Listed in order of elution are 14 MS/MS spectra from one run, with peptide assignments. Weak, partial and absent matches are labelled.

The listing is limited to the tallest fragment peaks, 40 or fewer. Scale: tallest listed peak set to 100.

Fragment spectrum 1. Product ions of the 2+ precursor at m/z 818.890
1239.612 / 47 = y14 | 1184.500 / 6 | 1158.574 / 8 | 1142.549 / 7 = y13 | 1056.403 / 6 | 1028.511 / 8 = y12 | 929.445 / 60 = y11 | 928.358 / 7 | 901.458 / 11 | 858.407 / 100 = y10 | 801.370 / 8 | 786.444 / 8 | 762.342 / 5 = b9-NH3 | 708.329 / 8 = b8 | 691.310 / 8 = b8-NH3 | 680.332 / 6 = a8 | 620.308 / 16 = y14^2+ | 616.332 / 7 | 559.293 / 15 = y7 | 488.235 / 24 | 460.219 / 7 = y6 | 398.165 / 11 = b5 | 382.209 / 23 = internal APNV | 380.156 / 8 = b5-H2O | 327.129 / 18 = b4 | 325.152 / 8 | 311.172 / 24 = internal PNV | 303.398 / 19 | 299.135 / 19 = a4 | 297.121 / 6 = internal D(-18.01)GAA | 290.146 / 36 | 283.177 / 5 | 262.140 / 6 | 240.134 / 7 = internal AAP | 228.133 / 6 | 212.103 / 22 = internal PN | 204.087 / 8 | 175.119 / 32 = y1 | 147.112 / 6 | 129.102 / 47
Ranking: {"TD(-18.01)GAAPNVAPSDVGGGGGR": "60%", "T(-18.01)DGAAPNVAPSDVGGGGGR": "25%"}

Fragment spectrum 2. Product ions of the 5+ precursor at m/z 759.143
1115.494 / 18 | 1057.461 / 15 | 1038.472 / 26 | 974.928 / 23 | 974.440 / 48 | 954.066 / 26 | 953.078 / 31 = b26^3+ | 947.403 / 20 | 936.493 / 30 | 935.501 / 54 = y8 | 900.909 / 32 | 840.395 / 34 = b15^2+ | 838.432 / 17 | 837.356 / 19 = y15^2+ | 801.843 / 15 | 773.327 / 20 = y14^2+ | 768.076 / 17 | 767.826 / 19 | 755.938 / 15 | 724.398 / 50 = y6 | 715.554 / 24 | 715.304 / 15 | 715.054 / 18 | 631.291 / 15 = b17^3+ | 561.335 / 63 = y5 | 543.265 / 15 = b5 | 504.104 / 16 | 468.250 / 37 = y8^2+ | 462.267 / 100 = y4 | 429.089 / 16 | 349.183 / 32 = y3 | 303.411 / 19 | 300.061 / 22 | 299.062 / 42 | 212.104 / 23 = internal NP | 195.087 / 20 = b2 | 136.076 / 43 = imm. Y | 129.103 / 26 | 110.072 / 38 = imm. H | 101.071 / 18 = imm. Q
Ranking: {"HGGYKPSDEHKTDLNPDNLQGGDDLDPNYVLSSR with a calcium ion in place of two protons (+37.947 Da); the site is not settled": "40%"}

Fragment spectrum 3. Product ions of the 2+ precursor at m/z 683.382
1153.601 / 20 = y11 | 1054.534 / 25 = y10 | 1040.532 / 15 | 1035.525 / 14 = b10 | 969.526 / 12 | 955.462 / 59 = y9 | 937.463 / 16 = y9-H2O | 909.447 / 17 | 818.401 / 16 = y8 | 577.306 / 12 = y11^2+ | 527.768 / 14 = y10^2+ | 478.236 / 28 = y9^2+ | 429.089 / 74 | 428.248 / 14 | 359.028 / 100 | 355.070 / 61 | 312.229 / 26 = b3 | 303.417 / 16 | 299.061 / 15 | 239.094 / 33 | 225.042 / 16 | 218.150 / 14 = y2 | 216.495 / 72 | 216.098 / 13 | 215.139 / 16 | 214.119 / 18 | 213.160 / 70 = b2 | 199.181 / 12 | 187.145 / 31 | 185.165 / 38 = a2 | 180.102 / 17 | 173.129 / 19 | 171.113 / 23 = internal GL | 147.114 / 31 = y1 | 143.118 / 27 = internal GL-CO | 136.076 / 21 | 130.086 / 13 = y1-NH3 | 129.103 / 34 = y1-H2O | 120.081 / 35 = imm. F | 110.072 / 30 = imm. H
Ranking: {"VLVVHD(-18.01)GFEGLAK": "65%", "VLVVHDGFE(-18.01)GLAK": "20%"}

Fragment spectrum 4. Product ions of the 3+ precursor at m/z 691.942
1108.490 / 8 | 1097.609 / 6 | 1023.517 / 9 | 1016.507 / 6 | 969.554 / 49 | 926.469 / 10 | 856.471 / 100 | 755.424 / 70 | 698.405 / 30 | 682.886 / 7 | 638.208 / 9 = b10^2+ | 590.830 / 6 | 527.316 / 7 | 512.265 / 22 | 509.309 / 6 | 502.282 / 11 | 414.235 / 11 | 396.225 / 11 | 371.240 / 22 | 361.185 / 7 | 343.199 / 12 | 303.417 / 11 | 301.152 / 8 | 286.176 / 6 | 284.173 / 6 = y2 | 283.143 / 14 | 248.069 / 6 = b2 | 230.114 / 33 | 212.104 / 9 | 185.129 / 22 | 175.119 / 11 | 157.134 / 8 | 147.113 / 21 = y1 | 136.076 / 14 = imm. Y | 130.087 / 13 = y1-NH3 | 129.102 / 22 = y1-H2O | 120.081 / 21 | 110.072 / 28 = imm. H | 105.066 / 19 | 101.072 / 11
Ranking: {"SC(+57.02)C(+57.02)DYSLHVDISEWHK and a calcium ion in place of two protons (+37.947 Da), position not fixed by the fragments": "40%"}

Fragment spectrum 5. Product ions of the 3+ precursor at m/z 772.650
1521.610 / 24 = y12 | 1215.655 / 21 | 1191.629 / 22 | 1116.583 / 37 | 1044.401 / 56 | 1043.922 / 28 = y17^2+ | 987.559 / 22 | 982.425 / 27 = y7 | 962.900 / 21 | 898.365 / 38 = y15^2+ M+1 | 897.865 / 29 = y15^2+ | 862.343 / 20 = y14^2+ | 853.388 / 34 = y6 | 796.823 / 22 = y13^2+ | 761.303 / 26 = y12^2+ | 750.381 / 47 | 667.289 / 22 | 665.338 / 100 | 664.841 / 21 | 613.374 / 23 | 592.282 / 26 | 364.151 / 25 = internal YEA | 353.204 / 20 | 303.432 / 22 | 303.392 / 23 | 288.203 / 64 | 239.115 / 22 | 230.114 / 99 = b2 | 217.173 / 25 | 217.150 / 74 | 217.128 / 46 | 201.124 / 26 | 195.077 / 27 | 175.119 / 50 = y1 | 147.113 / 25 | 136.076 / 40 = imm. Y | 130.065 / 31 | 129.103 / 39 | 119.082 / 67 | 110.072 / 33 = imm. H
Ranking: {"TQYEAMASSN(-17.03)MHEAEEWYR": "35%"}

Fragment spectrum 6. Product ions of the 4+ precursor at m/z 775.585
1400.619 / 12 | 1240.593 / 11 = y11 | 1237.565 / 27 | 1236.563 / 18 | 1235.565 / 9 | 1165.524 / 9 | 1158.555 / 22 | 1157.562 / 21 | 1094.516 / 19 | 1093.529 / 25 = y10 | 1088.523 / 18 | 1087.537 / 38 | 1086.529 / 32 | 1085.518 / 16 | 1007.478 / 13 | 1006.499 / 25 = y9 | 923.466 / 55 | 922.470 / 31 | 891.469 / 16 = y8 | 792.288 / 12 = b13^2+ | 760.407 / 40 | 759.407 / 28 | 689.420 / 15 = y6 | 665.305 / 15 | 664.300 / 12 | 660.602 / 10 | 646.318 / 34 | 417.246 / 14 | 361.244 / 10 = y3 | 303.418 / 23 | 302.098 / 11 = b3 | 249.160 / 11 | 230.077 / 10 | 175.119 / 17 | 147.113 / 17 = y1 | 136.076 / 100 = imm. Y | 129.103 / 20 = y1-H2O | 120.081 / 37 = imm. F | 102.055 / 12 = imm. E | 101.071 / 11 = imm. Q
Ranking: {"DGEQIEQEEDDEKYIFSDDSSQLTIK with a potassium ion in place of a proton (+37.956 Da) (unlocalised)": "40%"}

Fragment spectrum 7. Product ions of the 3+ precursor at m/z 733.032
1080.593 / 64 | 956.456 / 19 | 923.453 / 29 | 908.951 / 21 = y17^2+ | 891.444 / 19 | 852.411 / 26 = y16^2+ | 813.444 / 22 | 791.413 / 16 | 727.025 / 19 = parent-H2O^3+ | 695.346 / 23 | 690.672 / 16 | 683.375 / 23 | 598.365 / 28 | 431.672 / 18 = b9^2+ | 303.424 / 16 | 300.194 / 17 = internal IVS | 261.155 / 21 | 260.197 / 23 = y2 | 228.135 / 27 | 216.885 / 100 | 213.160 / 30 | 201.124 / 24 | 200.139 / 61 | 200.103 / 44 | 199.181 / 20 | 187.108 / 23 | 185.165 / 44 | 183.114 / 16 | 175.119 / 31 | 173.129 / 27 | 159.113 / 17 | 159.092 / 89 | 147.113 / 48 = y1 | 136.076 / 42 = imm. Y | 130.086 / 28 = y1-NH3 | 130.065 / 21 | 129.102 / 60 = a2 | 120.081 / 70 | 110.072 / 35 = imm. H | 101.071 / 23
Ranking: {"VGSHITGGDIYGIVSENSLIK and a calcium ion in place of two protons (+37.947 Da), position not fixed by the fragments": "40%"}

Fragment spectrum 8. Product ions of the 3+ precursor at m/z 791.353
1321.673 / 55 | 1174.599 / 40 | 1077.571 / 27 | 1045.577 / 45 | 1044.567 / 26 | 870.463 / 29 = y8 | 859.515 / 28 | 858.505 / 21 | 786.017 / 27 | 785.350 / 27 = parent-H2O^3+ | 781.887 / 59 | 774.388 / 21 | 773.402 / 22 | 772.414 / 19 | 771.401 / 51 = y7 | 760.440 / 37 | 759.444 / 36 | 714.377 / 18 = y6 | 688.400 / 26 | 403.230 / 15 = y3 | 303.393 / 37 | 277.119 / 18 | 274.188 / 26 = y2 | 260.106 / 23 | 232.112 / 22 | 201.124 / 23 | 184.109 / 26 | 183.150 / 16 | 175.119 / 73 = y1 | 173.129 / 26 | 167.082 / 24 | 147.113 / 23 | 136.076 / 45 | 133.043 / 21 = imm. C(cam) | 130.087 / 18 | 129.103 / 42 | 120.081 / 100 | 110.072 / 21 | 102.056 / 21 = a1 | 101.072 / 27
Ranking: {"EGC(+57.02)EAIVDTGTSLMVGPVDEVR and a potassium ion in place of a proton (+37.956 Da), position not fixed by the fragments": "40%"}

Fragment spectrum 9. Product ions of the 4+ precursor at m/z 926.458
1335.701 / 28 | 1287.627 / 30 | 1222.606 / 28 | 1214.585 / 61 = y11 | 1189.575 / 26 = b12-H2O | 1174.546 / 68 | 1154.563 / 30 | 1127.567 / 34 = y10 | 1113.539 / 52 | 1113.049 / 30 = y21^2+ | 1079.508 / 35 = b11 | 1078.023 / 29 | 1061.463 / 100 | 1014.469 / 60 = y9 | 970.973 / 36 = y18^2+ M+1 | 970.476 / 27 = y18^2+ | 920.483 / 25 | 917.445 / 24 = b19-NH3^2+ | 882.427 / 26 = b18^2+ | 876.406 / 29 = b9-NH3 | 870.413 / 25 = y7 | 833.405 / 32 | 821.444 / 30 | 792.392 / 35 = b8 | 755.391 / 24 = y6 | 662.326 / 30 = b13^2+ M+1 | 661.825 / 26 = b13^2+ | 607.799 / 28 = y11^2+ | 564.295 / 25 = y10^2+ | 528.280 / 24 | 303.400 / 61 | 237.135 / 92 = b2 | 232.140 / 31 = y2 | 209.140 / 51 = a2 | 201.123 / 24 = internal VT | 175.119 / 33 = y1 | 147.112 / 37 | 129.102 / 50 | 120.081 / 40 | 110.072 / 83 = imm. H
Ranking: {"HVGDLGNVTADKDGVADVSIED(-18.01)SVISLSGDHC(+57.02)IIGR": "20%", "HVGDLGNVTADKDGVADVSIE(-18.01)DSVISLSGDHC(+57.02)IIGR": "5%", "HVGDLGNVTADKDGVADVSIEDS(-18.01)VISLSGDHC(+57.02)IIGR": "5%", "HVGDLGNVTADKDGVADVS(-18.01)IEDSVISLSGDHC(+57.02)IIGR": "5%"}

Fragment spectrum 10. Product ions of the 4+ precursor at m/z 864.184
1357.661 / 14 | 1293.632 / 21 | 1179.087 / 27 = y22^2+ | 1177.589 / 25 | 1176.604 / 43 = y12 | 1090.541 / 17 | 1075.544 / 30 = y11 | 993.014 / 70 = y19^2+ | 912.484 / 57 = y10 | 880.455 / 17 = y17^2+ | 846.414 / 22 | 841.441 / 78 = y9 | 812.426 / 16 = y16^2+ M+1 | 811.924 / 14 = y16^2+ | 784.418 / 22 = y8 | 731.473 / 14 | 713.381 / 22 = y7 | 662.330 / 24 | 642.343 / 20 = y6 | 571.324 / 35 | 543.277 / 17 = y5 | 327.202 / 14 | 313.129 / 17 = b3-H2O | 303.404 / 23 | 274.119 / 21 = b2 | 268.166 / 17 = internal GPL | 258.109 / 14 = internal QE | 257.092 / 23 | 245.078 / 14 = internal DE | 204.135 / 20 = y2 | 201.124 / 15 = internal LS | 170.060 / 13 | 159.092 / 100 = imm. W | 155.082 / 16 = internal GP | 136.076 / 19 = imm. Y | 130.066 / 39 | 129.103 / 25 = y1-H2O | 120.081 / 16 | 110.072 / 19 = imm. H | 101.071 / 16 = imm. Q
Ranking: {"WSGPLSLQEVDEQPQHPLHVTYAGAAVD(-18.01)ELGK": "30%", "WSGPLSLQEVDEQPQHPLHVTYAGAAVDE(-18.01)LGK": "10%"}

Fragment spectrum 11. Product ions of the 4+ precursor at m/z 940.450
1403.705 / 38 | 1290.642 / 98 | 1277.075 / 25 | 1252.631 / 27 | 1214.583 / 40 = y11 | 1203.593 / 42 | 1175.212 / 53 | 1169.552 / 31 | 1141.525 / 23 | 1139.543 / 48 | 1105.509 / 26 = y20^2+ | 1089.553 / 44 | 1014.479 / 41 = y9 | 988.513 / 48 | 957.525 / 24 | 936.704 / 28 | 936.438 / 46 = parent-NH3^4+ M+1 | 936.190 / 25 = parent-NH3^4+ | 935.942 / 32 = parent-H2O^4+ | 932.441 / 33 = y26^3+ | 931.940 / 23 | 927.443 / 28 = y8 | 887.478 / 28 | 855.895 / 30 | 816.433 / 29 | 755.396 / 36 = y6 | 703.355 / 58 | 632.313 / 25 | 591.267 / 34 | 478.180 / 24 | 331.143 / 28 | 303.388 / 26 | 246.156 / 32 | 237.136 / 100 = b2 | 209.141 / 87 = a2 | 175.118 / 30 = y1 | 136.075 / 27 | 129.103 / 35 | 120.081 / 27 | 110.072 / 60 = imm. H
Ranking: {"HVGDLGNVTADKDGVADVSIEDSVISLSGDHC(+57.02)IIGR plus a potassium ion in place of a proton (+37.956 Da), site not determined": "40%"}

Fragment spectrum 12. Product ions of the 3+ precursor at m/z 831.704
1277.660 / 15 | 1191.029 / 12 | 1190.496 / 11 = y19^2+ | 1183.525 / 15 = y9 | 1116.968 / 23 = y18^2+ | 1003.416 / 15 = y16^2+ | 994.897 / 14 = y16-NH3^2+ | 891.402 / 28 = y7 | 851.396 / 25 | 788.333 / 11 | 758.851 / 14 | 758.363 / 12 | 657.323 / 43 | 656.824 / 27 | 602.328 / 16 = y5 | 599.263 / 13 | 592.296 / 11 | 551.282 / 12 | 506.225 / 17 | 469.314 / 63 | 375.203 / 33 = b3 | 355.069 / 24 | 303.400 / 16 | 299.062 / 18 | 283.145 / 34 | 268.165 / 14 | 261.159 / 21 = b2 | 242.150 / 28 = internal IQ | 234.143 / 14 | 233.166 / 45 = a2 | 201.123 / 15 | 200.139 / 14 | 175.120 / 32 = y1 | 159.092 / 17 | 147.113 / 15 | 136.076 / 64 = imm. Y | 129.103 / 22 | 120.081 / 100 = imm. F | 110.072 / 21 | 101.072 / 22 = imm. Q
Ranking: {"IFNIQLEDEGIYEC(+57.02)EAENIR with a calcium ion in place of two protons (+37.947 Da) (unlocalised)": "40%"}

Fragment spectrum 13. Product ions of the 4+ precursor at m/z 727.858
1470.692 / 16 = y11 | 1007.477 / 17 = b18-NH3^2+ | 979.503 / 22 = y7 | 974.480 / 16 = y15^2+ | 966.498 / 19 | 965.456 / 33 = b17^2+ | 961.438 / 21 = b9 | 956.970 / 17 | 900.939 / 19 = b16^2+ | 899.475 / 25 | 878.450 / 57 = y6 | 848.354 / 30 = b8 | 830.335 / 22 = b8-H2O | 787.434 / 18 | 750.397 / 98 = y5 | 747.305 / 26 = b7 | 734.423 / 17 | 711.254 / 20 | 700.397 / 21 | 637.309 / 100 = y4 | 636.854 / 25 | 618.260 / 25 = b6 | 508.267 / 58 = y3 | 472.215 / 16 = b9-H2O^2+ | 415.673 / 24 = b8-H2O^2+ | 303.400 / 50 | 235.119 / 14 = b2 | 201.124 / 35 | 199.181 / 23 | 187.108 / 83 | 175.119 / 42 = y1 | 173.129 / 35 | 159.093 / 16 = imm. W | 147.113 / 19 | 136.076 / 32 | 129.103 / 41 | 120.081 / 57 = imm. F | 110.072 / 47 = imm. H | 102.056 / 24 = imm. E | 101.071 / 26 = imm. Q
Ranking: {"HPN(-17.03)GTQETILLNHTFNETQIEWFR": "55%", "HPNGTQ(-17.03)ETILLNHTFNETQIEWFR": "15%"}

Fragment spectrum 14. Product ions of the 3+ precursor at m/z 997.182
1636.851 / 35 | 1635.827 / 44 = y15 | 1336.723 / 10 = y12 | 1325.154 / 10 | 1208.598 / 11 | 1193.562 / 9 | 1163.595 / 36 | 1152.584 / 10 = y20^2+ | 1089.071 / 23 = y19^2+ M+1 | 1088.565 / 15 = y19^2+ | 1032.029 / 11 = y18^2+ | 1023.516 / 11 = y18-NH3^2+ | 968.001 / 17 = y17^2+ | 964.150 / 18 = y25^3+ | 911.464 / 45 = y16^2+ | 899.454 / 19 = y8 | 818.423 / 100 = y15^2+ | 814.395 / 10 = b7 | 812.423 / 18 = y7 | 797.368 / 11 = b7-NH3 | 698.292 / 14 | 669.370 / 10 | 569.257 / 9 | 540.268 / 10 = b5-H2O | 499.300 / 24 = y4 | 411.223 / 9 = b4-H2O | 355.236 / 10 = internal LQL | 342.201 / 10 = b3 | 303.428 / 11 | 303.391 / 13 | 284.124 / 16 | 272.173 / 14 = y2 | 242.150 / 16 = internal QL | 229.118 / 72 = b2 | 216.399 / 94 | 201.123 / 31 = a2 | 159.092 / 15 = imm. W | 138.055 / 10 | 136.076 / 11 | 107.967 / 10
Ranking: {"VELSEQQLQLWPSDVD(-18.01)KLSPTDNLPR": "75%", "VELSEQQLQLWPSD(-18.01)VDKLSPTDNLPR": "5%"}

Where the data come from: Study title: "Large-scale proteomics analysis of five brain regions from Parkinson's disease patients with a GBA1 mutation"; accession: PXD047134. Biological source: Homo sapiens. Tissue lysed in 5% SDS, S-Trap digestion with trypsin, nanoUPLC C18 (T3 HSS) 150 min gradient, Q Exactive HFX, data-dependent acquisition Top20. Protein digestion was performed with trypsin. Fragmentation: HCD.